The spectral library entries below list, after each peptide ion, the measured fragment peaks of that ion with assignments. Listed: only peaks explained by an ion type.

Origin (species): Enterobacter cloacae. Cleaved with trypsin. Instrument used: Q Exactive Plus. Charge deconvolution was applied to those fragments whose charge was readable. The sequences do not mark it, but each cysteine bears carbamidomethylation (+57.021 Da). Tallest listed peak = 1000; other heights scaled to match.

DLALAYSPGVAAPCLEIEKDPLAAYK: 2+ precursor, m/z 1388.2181
229.119 <98> (b2);
300.156 <326> (b3);
310.177 <52> (y2);
325.189 <36> (PGVA internal);
381.215 <47> (y3);
396.226 <43> (PGVAA internal);
413.241 <214> (b4);
452.255 <32> (y4);
456.283 <42> (a5);
484.279 <292> (b5);
647.340 <107> (b6);
662.390 <396> (y6);
716.366 <64> (b7-H2O);
734.377 <134> (b7);
777.418 <80> (y7);
859.451 <30> (y15++);
905.517 <39> (y8);
1034.555 <86> (y9);
1058.551 <28> (b11);
1129.595 <38> (b12);
1265.655 <66> (y24-NH3++);
1646.851 <687> (y14);
1717.882 <261> (y15);
1788.918 <308> (y16);
1945.040 <28> (y18);
2042.073 <1000> (y19);
2114.040 <86> (b20);
2129.112 <256> (y20);
2292.163 <64> (y21)
Reliability: confident, 99%

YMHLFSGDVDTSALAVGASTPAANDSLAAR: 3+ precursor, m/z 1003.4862
228.135 <17> (AVG internal);
260.088 <12> (SGD internal);
299.171 <25> (AVGA internal);
317.193 <12> (y3);
432.171 <29> (b3);
517.312 <93> (y5);
545.256 <33> (b4);
632.336 <15> (y6);
692.326 <38> (b5);
746.378 <42> (y7);
779.357 <20> (b6);
817.414 <53> (y8);
836.378 <14> (b7);
888.456 <42> (y9);
951.404 <60> (b8);
968.488 <20> (y10-NH3);
985.508 <1000> (y10);
1050.474 <64> (b9);
1086.555 <192> (y11);
1165.503 <72> (b10);
1173.587 <262> (y12);
1244.626 <115> (y13);
1266.546 <39> (b11);
1283.641 <18> (y14-H2O);
1284.629 <10> (y14-NH3);
1301.647 <395> (y14);
1335.572 <99> (b12-H2O);
1353.587 <26> (b12);
1382.709 <11> (y15-H2O);
1396.621 <15> (a13);
1400.713 <93> (y15);
1406.607 <216> (b13-H2O);
1424.616 <191> (b13);
1471.743 <48> (y16);
1509.700 <42> (a14);
1519.693 <57> (b14-H2O);
1537.701 <107> (b14);
1590.729 <33> (b15-H2O);
1608.740 <172> (b15)
Reliability: confident, 99%

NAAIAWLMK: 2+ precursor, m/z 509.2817
84.082 <181> (immonium K-NH3);
86.097 <1000> (immonium L/I);
87.056 <114> (a1);
104.053 <58> (immonium M);
129.103 <195> (y1-H2O);
130.087 <59> (y1-NH3);
147.113 <189> (y1);
157.134 <81> (AI-CO internal);
158.093 <461> (a2);
159.092 <106> (immonium W);
185.129 <48> (AI internal);
186.088 <343> (b2);
229.130 <38> (a3);
239.114 <82> (b3-H2O);
240.098 <42> (b3-NH3);
256.166 <48> (AAI internal);
257.123 <281> (b3);
278.155 <118> (y2);
371.208 <138> (IAW internal);
391.237 <96> (y3);
442.245 <76> (AIAW internal);
577.316 <117> (y4);
648.355 <253> (y5);
761.439 <213> (y6);
832.475 <236> (y7)
Reliability: confident, 99%

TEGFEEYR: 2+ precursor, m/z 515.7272
74.059 <191> (a1);
84.044 <73> (immonium E-H2O);
102.054 <66> (immonium E);
120.079 <237> (immonium F);
136.074 <99> (immonium Y);
158.091 <38> (y1-NH3);
175.119 <201> (y1);
203.103 <554> (a2);
231.098 <254> (b2);
270.109 <30> (b3-H2O);
288.118 <75> (b3);
321.157 <31> (y2-NH3);
338.183 <176> (y2);
467.226 <121> (y3);
578.254 <50> (y4-H2O);
596.270 <175> (y4);
743.336 <108> (y5);
800.360 <1000> (y6);
929.399 <61> (y7)
Reliability: confident, 99%

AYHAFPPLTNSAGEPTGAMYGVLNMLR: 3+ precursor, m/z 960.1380
199.108 <25> (PT internal);
238.119 <18> (PTG-H2O internal);
256.129 <26> (PTG internal);
327.168 <59> (PTGA internal);
372.168 <70> (b3);
409.247 <18> (PPLT internal);
443.205 <104> (b4);
523.290 <30> (PPLTN internal);
533.289 <48> (y4);
562.280 <46> (a5);
590.276 <229> (b5);
610.323 <26> (PPLTNS internal);
664.335 <40> (b13++);
687.327 <49> (b6);
745.439 <37> (y6);
784.378 <23> (b7);
802.464 <258> (y7);
897.465 <103> (b8);
965.526 <268> (y8);
980.503 <23> (b9-H2O);
998.517 <48> (b9);
1096.566 <251> (y9);
1112.559 <46> (b10);
1167.607 <87> (y10);
1199.587 <46> (b11);
1224.625 <194> (y11);
1252.613 <26> (b12-H2O);
1270.624 <32> (b12);
1325.675 <81> (y12);
1327.655 <52> (b13);
1404.712 <90> (y13-H2O);
1422.725 <1000> (y13);
1439.679 <21> (b14-NH3);
1456.689 <228> (b14);
1608.790 <123> (y15);
1679.830 <23> (y16);
1782.854 <34> (b18);
2271.133 <30> (y22-H2O);
2289.143 <85> (y22)
Reliability: confident, 99%

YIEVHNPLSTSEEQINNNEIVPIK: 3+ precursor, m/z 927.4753
211.145 <90> (PL internal);
212.104 <94> (NP internal);
229.094 <31> (NN internal);
229.119 <40> (EV internal);
230.114 <58> (EQ-CO internal);
240.099 <36> (EQ-H2O internal);
249.160 <99> (a2);
258.109 <34> (EQ internal);
260.199 <47> (y2);
277.155 <47> (b2);
357.251 <1000> (y3);
406.201 <48> (b3);
456.320 <206> (y4);
472.181 <57> (NNNE internal);
642.326 <70> (b5);
756.367 <296> (b6);
812.486 <34> (y7);
938.515 <58> (a8);
966.503 <247> (b8);
1023.546 <42> (y9-NH3);
1035.537 <43> (b9-H2O);
1040.579 <343> (y9);
1053.541 <77> (b9);
1136.586 <75> (b10-H2O);
1153.661 <90> (y10);
1241.625 <54> (b11);
1352.643 <54> (b12-H2O);
1370.670 <43> (b12);
1410.764 <36> (y12);
1499.707 <108> (b13);
1627.771 <59> (b14);
1740.856 <49> (b15);
2212.023 <43> (b19)
Reliability: confident, 99%